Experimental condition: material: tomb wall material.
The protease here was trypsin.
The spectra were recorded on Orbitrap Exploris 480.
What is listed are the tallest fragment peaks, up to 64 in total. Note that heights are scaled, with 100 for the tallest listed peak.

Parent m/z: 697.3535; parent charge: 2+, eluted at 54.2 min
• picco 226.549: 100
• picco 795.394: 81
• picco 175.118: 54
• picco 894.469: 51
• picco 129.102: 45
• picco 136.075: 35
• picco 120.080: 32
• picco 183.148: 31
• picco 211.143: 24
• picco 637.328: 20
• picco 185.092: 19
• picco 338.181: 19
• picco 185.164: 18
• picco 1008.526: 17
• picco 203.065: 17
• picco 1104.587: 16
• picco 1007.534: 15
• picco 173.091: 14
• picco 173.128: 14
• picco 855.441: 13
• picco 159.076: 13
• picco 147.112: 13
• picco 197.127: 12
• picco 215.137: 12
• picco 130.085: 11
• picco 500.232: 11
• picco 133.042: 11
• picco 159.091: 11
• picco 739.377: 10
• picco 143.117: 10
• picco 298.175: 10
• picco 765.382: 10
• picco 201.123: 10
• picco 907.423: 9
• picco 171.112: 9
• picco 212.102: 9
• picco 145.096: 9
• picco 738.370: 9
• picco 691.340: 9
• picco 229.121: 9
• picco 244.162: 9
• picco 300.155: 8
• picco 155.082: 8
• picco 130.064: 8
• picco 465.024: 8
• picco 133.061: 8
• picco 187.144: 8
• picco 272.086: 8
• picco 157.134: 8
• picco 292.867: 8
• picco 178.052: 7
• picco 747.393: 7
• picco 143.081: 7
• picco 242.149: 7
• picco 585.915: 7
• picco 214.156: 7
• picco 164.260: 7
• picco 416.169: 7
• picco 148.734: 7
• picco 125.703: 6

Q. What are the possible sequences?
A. SDSPLVGTGIEYR (confident, 99%)

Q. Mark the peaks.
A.
- Y immonium, 136.075
- y1, 175.118
- b2, 203.065
- b3-H2O, 272.086
- int. SPL, 298.175
- int. GIE, 300.155
- y2, 338.181
- b5, 500.232
- y5, 637.328
- y6, 738.370
- y7, 795.394
- y8, 894.469
- y9, 1007.534
- y10, 1104.587